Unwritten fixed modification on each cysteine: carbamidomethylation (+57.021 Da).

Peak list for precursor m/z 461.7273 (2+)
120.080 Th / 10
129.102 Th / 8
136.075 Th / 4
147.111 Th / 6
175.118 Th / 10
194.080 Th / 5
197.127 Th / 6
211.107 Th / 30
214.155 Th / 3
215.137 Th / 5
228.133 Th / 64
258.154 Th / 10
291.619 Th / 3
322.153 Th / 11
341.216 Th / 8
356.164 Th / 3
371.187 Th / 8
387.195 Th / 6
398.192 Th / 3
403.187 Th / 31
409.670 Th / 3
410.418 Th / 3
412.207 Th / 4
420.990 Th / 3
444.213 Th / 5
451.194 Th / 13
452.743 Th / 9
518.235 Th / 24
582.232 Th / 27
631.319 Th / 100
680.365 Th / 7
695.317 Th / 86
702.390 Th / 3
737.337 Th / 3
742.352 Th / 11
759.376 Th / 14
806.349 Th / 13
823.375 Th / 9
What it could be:
- VQLMEM(+15.99)R	99%
Modifications: oxidation on M6
Calculated mass: 921.4412 Da
Mass error: -1.3 ppm
Bond coverage: 6 of 6
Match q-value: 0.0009
Precursor neutral mass: 921.440 Da
Explained peaks:
- y1, 175.118
- b2-NH3, 211.107
- b2, 228.133
- y2-CH4SO, 258.154
- y4++, 291.619
- y2, 322.153
- b3, 341.216
- y3-CH4SO, 387.195
- y6-H2O++, 403.187
- y3, 451.194
- y4-CH4SO, 518.235
- y4, 582.232
- y5-CH4SO, 631.319
- y5, 695.317
- y6-CH4SO, 759.376
- y6-NH3, 806.349
- y6, 823.375

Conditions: The sample was obtained from Caenorhabditis elegans. Sample details: material: embryos; treatment: heat stress (26 °C); extract: GFP-Trap immunoprecipitation. The digest was prepared with trypsin. Acquired on Orbitrap Exploris 480 with HCD.